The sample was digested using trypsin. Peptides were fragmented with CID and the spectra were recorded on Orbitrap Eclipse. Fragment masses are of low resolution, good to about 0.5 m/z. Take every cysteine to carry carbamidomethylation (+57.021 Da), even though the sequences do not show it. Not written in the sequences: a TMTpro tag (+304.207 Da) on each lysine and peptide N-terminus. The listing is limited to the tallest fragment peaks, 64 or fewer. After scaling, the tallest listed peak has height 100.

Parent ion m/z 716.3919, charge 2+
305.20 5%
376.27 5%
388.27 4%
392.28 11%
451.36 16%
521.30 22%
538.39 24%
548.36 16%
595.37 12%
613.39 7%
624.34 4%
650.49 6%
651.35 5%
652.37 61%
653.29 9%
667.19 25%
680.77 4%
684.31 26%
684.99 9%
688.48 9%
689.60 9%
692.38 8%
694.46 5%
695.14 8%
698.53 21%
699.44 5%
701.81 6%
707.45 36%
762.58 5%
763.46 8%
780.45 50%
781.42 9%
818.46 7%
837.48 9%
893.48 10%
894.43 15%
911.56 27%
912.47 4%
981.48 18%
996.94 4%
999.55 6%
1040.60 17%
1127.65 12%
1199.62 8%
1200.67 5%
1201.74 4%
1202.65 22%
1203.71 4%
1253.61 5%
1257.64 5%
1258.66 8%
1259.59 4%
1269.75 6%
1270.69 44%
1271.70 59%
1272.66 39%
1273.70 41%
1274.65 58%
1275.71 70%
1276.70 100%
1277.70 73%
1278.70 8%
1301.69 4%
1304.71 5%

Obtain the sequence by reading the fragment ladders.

Given a precursor m/z of 716.3919 and a charge of 2+, the neutral mass equals 1430.769 Da.

Reading the y ions from the C-terminus, with water plus a proton (19.018) as the start:
y1 451.36: +432.34 = K(+304.21)
y2 538.39: +87.03 = S
y3 595.37: +56.98 = G
y5 780.45: +185.08 = possibly A + N, or G + Q
y6 911.56: +131.11 = M
y7 1040.60: +129.04 = E
From the last y ion up to MH+: 391.18 = S with the terminal +304.21

Reading the b ions from the N-terminus, with a proton (1.007) as the start:
b1 392.28: +391.27 = S with the terminal +304.21
b2 521.30: +129.02 = E
b ion 837.48: +316.18 = possibly C(+57.02) + R
b ion 894.43: +56.95 = G
b ion 981.48: +87.05 = S
Delta (MH+ - H2O - last b): 432.29 = K(+304.21)

From these steps alone: SEM[185.08]GSK.

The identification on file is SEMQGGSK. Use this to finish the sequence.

QG accounts for the 185.08 gap (calc. 185.080).
Its calculated mass is 1430.768 Da, and the precursor gives 1430.769.

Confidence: 99%
Annotated peaks:
392.28  b1
451.36  y1
521.30  b2
538.39  y2
595.37  y3
624.34  a3
652.37  y4 or b3
707.45  precursor-H2O++
763.46  y5-NH3 or b4-NH3
780.45  y5
781.42  y5 M+1
837.48  b5
893.48  y6-H2O
894.43  b6
911.56  y6
912.47  y6 M+1
981.48  b7
1040.60  y7